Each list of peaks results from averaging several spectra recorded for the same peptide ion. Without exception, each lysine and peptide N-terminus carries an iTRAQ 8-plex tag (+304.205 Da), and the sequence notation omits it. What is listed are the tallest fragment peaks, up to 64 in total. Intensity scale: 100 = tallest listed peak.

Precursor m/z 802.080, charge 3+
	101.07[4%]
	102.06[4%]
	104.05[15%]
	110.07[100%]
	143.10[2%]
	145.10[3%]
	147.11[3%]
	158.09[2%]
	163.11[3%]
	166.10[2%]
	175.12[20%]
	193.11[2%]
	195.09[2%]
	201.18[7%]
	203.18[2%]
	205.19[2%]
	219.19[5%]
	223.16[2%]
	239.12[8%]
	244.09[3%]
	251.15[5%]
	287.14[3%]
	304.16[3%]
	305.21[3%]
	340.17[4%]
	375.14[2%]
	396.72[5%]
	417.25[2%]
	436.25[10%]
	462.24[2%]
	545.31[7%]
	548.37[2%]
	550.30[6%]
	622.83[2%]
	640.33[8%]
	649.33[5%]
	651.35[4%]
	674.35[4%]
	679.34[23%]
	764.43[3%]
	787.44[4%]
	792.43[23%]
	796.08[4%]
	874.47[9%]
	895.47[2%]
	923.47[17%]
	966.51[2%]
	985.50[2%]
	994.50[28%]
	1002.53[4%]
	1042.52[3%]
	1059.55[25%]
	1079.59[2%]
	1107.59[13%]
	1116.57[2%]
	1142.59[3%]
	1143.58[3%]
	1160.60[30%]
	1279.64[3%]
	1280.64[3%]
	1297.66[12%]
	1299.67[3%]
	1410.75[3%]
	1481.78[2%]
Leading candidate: MNELMALHTGQSLEQIER - 99%
Formula: C94[13C]7H170N29[15N]O33S2 | Share of listed intensity explained: 89% | Bond coverage: 17 of 17 | Protein match: ATP-dependent Clp protease proteolytic subunit (clpP, P0A6G7) | Position in protein: 163-180 | Protein's organism: Escherichia coli
Ion assignments: {"101.07": "immonium Q", "102.06": "immonium E", "104.05": "immonium M", "110.07": "immonium H", "158.09": "y1-NH3", "175.12": "y1", "223.16": "int(LH-CO)", "239.12": "int(HT)", "244.09": "int(NE)", "251.15": "int(LH)", "287.14": "y2-NH3", "304.16": "y2", "305.21": "cleaved tag", "417.25": "y3", "436.25": "b1", "545.31": "y4", "550.30": "b2", "622.83": "b8 2+", "640.33": "y11-H2O 2+", "649.33": "y11 2+", "651.35": "a3", "674.35": "y5", "679.34": "b3", "764.43": "a4", "787.44": "y6", "792.43": "b4", "796.08": "p-H2O 3+", "874.47": "y7", "895.47": "a5", "923.47": "b5", "966.51": "a6", "985.50": "y8-NH3", "994.50": "b6", "1002.53": "y8", "1042.52": "y9-NH3", "1059.55": "y9", "1079.59": "a7", "1107.59": "b7", "1142.59": "y10-H2O", "1143.58": "y10-NH3", "1160.60": "y10", "1279.64": "y11-H2O", "1280.64": "y11-NH3", "1297.66": "y11", "1410.75": "y12", "1481.78": "y13"}

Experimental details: The origin of the sample is Escherichia coli. The fragmentation method was HCD.